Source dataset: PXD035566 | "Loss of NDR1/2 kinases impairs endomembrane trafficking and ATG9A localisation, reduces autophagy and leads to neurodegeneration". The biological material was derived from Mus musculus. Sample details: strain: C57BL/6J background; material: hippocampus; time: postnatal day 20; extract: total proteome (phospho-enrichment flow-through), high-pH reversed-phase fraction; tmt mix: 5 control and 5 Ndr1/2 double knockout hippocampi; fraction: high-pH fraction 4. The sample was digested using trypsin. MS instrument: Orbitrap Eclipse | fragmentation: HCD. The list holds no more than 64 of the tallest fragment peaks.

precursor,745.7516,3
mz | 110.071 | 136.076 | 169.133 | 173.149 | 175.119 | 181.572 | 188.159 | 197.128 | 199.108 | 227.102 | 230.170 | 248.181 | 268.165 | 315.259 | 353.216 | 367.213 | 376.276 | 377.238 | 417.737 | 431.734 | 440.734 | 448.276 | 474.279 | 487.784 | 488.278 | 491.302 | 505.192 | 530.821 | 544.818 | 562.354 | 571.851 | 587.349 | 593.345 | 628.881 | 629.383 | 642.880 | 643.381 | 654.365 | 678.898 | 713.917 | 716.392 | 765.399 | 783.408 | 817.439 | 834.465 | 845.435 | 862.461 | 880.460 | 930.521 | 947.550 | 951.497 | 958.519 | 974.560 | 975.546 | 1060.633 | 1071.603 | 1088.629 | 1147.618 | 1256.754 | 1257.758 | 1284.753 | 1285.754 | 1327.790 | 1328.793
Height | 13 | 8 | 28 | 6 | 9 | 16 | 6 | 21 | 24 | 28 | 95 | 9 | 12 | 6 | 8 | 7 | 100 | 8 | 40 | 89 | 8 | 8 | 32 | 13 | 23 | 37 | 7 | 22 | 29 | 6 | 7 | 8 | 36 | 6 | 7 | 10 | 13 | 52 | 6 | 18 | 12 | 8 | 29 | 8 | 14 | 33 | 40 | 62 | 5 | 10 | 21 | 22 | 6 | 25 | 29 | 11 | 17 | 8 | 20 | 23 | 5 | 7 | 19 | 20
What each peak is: {"imm Y": 136.076, "internal-PV-CO": 169.133, "internal-PV": 197.128, "internal-PE-CO": 199.108, "internal-PE": 227.102, "whole tag": 230.170, "internal-PVA": 268.165, "b4++": 367.213, "y1": 376.276, "b1": 377.238, "b5++": 431.734, "y5++": 440.734, "b2": 448.276, "y2-NH3": 474.279, "b6++": 488.278, "y2": 491.302, "internal-PEYD": 505.192, "b7++": 544.818, "b3-NH3": 587.349, "b8++": 593.345, "b9++": 642.880, "b9++ isotope": 643.381, "y3": 654.365, "b4-NH3": 716.392, "y4-H2O": 765.399, "y4": 783.408, "a5": 834.465, "b5-NH3": 845.435, "b5": 862.461, "y5": 880.460, "a6": 947.550, "y6": 951.497, "b6-NH3": 958.519, "b6": 975.546, "a7": 1060.633, "b7-NH3": 1071.603, "b7": 1088.629, "y8": 1147.618, "a9": 1256.754, "a9 isotope": 1257.758, "b9": 1284.753, "b9 isotope": 1285.754}
Best candidate: (+229.16)-FAREEIIPVAPEYDK(+229.16) (prob. 0.99)
PTMs: a TMT 6/10/11-plex tag on the N-terminus and a TMT 6/10/11-plex tag on K15 | Calculated mass: 2234.2353 Da | Mass error: -1.0 ppm | From protein: Medium-chain specific acyl-CoA dehydrogenase, mitochondrial (Acadm, P45952) | Measured neutral mass: 2234.233 Da | Order not fixed by the main ion series: R3-E4